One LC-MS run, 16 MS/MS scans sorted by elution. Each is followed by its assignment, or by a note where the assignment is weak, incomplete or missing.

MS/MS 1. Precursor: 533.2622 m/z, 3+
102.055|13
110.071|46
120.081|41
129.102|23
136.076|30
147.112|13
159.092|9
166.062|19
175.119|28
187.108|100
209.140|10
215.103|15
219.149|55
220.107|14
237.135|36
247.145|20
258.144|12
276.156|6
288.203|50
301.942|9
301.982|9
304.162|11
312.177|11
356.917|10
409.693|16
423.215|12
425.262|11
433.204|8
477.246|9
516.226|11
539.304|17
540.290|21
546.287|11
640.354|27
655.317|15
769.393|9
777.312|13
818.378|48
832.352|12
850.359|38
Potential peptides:
1) VHWYNQETNLHR as its M+1 isotope, probability 0.99
Modified residues: none | Cleavages seen: 8 of 11 | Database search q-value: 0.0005 | Order not fixed by the main ion series: V1-H2, Y4-Q6
Ions assigned:
- y1, 175.119
- y2, 312.177
- y3, 425.262
- y4, 539.304
- y5, 640.354
- y6, 769.393
- b2, 237.135
- b3, 423.215
- a2, 209.140
- E immonium, 102.055
- H immonium, 110.071
- Y immonium, 136.076
- W immonium, 159.092

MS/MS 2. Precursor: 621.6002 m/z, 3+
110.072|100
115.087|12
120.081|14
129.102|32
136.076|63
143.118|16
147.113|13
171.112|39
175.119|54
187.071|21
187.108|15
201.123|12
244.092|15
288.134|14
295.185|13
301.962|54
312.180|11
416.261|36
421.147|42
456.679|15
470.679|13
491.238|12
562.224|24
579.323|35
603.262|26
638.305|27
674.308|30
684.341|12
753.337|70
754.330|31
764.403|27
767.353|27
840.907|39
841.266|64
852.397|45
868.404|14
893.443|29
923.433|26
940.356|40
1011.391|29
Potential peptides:
1) C[+57.0215]ENHNADVAVDFYH[+15.9949]R, probability 0.60
2) anything else, probability 0.40
Ions assigned:
- y1, 175.119
- y3, 491.238
- y4, 638.305
- y5, 753.337
- y6, 852.397
- y7, 923.433
- b7++, 421.147
- b8, 940.356
- b8++, 470.679
- b9, 1011.391
- internal-VA-CO, 143.118
- internal-VA, 171.112
- internal-AD, 187.071
- internal-EN, 244.092
- H immonium, 110.072
- F immonium, 120.081
- Y immonium, 136.076

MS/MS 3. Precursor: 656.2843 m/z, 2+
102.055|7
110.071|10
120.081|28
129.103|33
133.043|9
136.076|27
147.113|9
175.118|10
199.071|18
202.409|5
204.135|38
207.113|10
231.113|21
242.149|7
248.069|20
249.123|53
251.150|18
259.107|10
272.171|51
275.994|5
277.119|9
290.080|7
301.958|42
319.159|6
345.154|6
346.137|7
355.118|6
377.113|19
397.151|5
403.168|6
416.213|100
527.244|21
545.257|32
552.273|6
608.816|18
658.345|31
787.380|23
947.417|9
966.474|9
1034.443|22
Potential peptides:
1) EFSC[+57.0215]EIEPDGK as its M+1 isotope, probability 0.99
Modified residues: carbamidomethylation on C4 | Cleavages seen: 9 of 10 | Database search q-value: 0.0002 | Protein match: Alpha-crystallin domain-containing protein 22.3 (ACD22.3, Q84K79) | Protein positions: 126-136 | Order not fixed by the main ion series: E1-F2
Ions assigned:
- y1, 147.113
- y2, 204.135
- y3, 319.159
- y4, 416.213
- y5, 545.257
- y6, 658.345
- y7, 787.380
- y8, 947.417
- y9, 1034.443
- b2, 277.119
- y1-H2O, 129.103
- y5-H2O, 527.244
- b2-H2O, 259.107
- b3-H2O, 346.137
- a1, 102.055
- a2, 249.123
- internal-SC[+57.0215], 248.069
- internal-C[+57.0215]E, 290.080
- internal-SC[+57.0215]E, 377.113
- F immonium, 120.081
- C(cam) immonium, 133.043

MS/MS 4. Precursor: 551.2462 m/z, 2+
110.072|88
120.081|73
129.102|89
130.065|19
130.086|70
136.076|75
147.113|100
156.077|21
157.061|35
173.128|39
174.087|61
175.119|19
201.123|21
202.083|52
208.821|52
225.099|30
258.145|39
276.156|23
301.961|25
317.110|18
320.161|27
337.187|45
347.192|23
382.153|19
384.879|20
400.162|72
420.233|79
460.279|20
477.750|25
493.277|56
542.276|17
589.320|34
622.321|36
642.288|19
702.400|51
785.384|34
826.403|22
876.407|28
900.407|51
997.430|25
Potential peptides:
1) NSDYEGVW[+3.9949]K, probability 0.90
Modified residues: oxidation to kynurenine on W8 | Cleavages seen: 6 of 8 | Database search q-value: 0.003 | Order not fixed by the main ion series: N1-S2, G6-V7
Ions assigned:
- y1, 147.113
- y2, 337.187
- y4, 493.277
- y5, 622.321
- y6, 785.384
- y7, 900.407
- b2, 202.083
- b3, 317.110
- y1-H2O, 129.102
- y1-NH3, 130.086
- y2-NH3, 320.161
- a2, 174.087
- Y immonium, 136.076

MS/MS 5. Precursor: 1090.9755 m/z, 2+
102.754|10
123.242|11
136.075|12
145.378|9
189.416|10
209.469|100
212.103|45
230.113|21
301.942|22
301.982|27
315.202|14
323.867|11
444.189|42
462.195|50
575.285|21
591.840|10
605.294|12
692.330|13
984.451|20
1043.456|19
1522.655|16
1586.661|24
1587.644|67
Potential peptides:
1) GTAISYPTDSSEYDSPM[+15.9949]VDK as its M+2 isotope, probability 0.60
2) anything else, probability 0.40
Ions assigned:
- y5, 605.294
- y6, 692.330
- y14, 1586.661
- b3, 230.113
- y14-CH4SO, 1522.655
- b3-H2O, 212.103
- b6-H2O, 575.285
- Y immonium, 136.075

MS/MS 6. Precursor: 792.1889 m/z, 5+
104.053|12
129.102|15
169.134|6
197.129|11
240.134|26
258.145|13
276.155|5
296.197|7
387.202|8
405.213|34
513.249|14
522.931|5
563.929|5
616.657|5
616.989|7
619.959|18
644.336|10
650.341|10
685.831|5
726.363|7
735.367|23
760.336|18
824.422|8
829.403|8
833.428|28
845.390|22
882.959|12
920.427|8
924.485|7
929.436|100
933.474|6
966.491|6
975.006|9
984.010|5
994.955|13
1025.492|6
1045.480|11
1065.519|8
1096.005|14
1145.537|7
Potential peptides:
1) EKFPLGEKPGGDDVPVVTTMPAPHSVEDHKPEEEEK as its M+2 isotope, probability 0.90
Modified residues: none | Cleavages seen: 14 of 35 | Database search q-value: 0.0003 | Order not fixed by the main ion series: E1-K2, P4-D13, P21-A22, P23-D28, H29-K30, P31-E34, E35-K36
Ions assigned:
- y2, 276.155
- y6, 760.336
- y8, 1025.492
- y8++, 513.249
- y14++, 845.390
- y14+++, 563.929
- y16++, 929.436
- y16+++, 619.959
- y17++, 994.955
- y18++, 1045.480
- y19++, 1096.005
- y20++, 1145.537
- y22+++, 829.403
- b2, 258.145
- b3, 405.213
- b13++, 685.831
- b14++, 735.367
- b15+++, 522.931
- b16++, 833.428
- b17++, 882.959
- b19++, 984.010
- y1-H2O, 129.102
- y16-H2O++, 920.427
- b2-H2O, 240.134
- b3-H2O, 387.202
- b14-H2O++, 726.363
- b16-H2O++, 824.422
- b18-H2O++, 924.485
- b19-H2O++, 975.006
- internal-VP-CO, 169.134
- internal-VP, 197.129
- internal-VPV, 296.197
- M immonium, 104.053

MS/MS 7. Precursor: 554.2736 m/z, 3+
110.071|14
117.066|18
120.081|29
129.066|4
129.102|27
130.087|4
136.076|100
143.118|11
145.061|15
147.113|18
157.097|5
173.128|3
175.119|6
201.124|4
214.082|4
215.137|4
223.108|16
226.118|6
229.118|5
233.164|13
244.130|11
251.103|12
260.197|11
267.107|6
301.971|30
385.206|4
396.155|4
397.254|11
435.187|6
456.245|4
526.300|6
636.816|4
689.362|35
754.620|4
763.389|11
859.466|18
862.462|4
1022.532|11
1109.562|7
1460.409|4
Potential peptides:
1) GSSGVYSYGIYEHLK as its M+1 isotope, probability 0.99
Modified residues: none | Cleavages seen: 10 of 14 | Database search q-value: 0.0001 | Order not fixed by the main ion series: G1-S2, S3-V5, G9-I10
Ions assigned:
- y1, 147.113
- y2, 260.197
- y3, 397.254
- y4, 526.300
- y5, 689.362
- y7, 859.466
- y8, 1022.532
- y9, 1109.562
- y10++, 636.816
- b2, 145.061
- y1-H2O, 129.102
- y1-NH3, 130.087
- b3-H2O, 214.082
- a2, 117.066
- internal-GV, 157.097
- internal-YS-CO, 223.108
- internal-SGV-H2O, 226.118
- internal-SGV, 244.130
- internal-YS, 251.103
- internal-EH, 267.107
- H immonium, 110.071
- Y immonium, 136.076

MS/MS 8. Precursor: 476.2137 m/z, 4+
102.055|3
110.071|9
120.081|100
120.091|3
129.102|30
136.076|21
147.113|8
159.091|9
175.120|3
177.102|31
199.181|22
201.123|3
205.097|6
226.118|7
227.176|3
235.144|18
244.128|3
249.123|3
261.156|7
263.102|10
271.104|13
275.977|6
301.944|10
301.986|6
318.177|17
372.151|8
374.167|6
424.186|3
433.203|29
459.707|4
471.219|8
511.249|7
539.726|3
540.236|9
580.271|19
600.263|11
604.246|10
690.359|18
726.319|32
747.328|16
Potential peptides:
1) FDKDGFHAC[+57.0215]ELFDGNK as its M+2 isotope, probability 0.99
Modified residues: carbamidomethylation on C9 | Cleavages seen: 10 of 15 | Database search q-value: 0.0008 | Order not fixed by the main ion series: F1-D2, K3-H7
Ions assigned:
- y1, 147.113
- y2, 261.156
- y3, 318.177
- y4, 433.203
- y5, 580.271
- b2, 263.102
- b7++, 424.186
- b8++, 459.707
- b9++, 539.726
- b10++, 604.246
- y1-H2O, 129.102
- y2-NH3, 244.128
- b3-NH3, 374.167
- internal-GF-CO, 177.102
- internal-GF, 205.097
- E immonium, 102.055
- H immonium, 110.071
- F immonium, 120.081

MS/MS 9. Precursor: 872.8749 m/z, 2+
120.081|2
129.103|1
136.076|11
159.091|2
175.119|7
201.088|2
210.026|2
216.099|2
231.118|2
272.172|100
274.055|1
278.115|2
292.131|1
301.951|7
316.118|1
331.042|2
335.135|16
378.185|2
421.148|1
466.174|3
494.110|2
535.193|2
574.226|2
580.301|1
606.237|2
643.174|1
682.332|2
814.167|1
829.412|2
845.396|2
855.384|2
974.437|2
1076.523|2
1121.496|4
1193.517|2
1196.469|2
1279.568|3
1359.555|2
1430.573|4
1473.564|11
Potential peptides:
1) [+43.0058]-AYGMSAFEYHGTDPR, probability 0.85
2) anything else, probability 0.15
Modified residues: carbamylation on the N-terminus | Cleavages seen: 9 of 14 | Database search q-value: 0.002 | Order not fixed by the main ion series: A1-Y2, S5-A6, H10-D13
Ions assigned:
- y1, 175.119
- y2, 272.172
- y6, 682.332
- y7, 845.396
- y8, 974.437
- y9, 1121.496
- y11, 1279.568
- b2, 278.115
- b3, 335.135
- b4, 466.174
- b13, 1473.564
- b5-H2O, 535.193
- b6-H2O, 606.237
- F immonium, 120.081
- Y immonium, 136.076

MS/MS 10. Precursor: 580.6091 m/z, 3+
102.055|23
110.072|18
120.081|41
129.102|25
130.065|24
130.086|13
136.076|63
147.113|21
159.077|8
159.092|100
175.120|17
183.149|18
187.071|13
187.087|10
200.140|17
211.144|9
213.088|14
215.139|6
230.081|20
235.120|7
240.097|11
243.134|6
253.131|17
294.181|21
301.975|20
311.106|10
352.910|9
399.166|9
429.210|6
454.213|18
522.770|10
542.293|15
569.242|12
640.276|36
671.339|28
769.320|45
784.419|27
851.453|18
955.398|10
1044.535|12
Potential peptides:
1) KNGEIELWEADC[+57.0215]FK as its M+1 isotope, probability 0.99
Modified residues: carbamidomethylation on C12 | Cleavages seen: 10 of 13 | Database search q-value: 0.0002 | Order not fixed by the main ion series: K1-E4
Ions assigned:
- y1, 147.113
- y2, 294.181
- y3, 454.213
- y4, 569.242
- y5, 640.276
- y6, 769.320
- y7, 955.398
- b4, 429.210
- b5, 542.293
- b6, 671.339
- b7, 784.419
- y1-H2O, 129.102
- y1-NH3, 130.086
- internal-GE-CO, 159.077
- internal-GE, 187.071
- internal-EI-CO, 215.139
- internal-EI, 243.134
- E immonium, 102.055
- F immonium, 120.081
- W immonium, 159.092

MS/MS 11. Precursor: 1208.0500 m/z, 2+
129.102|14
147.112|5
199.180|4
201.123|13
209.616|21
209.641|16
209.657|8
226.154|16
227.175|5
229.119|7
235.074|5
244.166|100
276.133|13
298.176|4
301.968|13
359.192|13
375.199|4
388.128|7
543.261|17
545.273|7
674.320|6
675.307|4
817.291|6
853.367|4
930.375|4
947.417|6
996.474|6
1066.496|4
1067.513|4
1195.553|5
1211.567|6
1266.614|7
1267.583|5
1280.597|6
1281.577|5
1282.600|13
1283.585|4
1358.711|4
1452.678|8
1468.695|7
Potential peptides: unassigned

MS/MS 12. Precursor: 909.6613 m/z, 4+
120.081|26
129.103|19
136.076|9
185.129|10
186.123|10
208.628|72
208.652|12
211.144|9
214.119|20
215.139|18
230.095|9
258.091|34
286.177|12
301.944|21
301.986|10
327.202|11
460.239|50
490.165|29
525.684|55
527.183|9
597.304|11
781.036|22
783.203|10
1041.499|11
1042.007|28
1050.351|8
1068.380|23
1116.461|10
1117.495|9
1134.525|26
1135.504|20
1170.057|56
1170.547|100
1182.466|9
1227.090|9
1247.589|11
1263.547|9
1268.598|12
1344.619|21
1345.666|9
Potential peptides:
1) NGC[+57.0215]C[+57.0215]C[+57.0215]MITAIIPC[+57.0215]PNPDKYVFYDFVHPSEK as its M+3 isotope, probability 0.40
2) NGC[+57.0215]C[+57.0215]C[+57.0215]MITAIIPC[+57.0215]PN[+0.9840]PDKYVFYDFVHPSEK as its M+2 isotope, probability 0.15
3) anything else, probability 0.45
A deamidated peptide is hard to tell from a heavier isotope of the unmodified one.
Ions assigned under the best match:
- y4, 460.239
- y5, 597.304
- y10, 1268.598
- y17++, 1041.499
- y19++, 1170.057
- b6, 783.203
- b9, 1068.380
- y1-H2O, 129.103
- b9-H2O, 1050.351
- internal-ITA, 286.177
- F immonium, 120.081
- Y immonium, 136.076
- y17++ iso1, 1042.007

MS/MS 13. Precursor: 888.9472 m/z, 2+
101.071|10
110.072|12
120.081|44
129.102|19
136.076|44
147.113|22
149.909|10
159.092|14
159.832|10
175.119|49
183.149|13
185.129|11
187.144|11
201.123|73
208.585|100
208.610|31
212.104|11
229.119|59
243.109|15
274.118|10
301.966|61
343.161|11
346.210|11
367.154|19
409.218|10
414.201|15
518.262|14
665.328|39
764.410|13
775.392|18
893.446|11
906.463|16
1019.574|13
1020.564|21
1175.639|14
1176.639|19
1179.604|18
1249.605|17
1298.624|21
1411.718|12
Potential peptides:
1) DLGQLEQDLVFGDAGAK as its M+1 isotope, probability 0.90
Modified residues: none | Cleavages seen: 7 of 16 | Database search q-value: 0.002 | Order not fixed by the main ion series: D1-L2, G3-Q4, E6-V10, G12-D13, A14-A16
Ions assigned:
- y1, 147.113
- y4, 346.210
- y6, 518.262
- y7, 665.328
- y12, 1249.605
- b2, 229.119
- b4, 414.201
- y1-H2O, 129.102
- b12-NH3, 1298.624
- a2, 201.123
- Q immonium, 101.071
- F immonium, 120.081

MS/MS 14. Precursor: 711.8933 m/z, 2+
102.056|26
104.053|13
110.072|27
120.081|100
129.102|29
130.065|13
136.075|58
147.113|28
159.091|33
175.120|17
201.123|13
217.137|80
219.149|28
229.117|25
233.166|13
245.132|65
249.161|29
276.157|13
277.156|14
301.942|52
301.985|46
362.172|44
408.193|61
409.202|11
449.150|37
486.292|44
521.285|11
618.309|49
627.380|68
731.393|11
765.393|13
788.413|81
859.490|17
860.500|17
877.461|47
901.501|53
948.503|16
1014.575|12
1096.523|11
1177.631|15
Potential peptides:
1) MLYIIGLGLGDEK as its M+1 isotope, probability 0.99
Modified residues: none | Cleavages seen: 8 of 12 | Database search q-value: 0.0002 | Order not fixed by the main ion series: M1-L2, G8-D11
Ions assigned:
- y1, 147.113
- y2, 276.157
- y6, 618.309
- y7, 731.393
- y8, 788.413
- y9, 901.501
- y10, 1014.575
- y11, 1177.631
- b2, 245.132
- b3, 408.193
- b4, 521.285
- y1-H2O, 129.102
- a2, 217.137
- internal-LY-CO, 249.161
- internal-LY, 277.156
- E immonium, 102.056
- M immonium, 104.053
- Y immonium, 136.075

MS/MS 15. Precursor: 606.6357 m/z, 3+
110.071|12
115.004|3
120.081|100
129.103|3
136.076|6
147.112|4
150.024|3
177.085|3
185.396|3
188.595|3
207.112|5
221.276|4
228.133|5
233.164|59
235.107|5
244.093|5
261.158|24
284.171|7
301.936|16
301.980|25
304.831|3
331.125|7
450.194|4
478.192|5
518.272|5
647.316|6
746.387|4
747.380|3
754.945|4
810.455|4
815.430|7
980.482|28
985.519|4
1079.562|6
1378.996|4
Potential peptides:
1) LFFSDGAVSFVESFHK as its M+1 isotope, probability 0.99
Modified residues: none | Cleavages seen: 8 of 15 | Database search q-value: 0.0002 | Order not fixed by the main ion series: L1-F2, F3-A7, S9-F10, S13-F14
Ions assigned:
- y1, 147.112
- y2, 284.171
- y4, 518.272
- y5, 647.316
- y6, 746.387
- y8, 980.482
- y9, 1079.562
- b2, 261.158
- y1-H2O, 129.103
- a2, 233.164
- internal-FS-CO, 207.112
- internal-GAV, 228.133
- internal-FS, 235.107
- internal-DGA, 244.093
- internal-SDGA, 331.125
- H immonium, 110.071
- F immonium, 120.081

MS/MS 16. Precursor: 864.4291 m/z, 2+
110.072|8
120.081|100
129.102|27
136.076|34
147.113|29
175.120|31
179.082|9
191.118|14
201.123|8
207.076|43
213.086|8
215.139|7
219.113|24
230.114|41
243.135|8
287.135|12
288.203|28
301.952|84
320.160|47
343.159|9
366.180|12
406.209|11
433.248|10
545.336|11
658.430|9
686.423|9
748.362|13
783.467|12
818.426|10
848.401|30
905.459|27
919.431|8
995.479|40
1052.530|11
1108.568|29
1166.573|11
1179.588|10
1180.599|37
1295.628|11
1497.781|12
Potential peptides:
1) [+43.0058]-YILENFSGESLEGVK, probability 0.90
Modified residues: carbamylation on the N-terminus | Cleavages seen: 9 of 14 | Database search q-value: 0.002 | Order not fixed by the main ion series: G8-S10, L11-V14
Ions assigned:
- y1, 147.113
- y5, 545.336
- y8, 818.426
- y9, 905.459
- y10, 1052.530
- y11, 1166.573
- y12, 1295.628
- b1, 207.076
- b2, 320.160
- b3, 433.248
- y1-H2O, 129.102
- a1, 179.082
- F immonium, 120.081
- Y immonium, 136.076

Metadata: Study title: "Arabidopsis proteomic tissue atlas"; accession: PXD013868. The sample originates from Arabidopsis thaliana. Atlas of the proteome and phosphoproteome of 30 tissues of Arabidopsis thaliana Col-0, with protein complex profiling by size-exclusion chromatography in leaf, flower and root, and a seed protein chase experiment with cycloheximide or MG132 over 8 to 24 h. Each sample was deeply fractionated offline, so runs are fractions of samples. Recorded for this sample: strain: Columbia-0; genotype: wild type. For digestion, trypsin was used. Data were collected with HCD fragmentation on Q Exactive HF.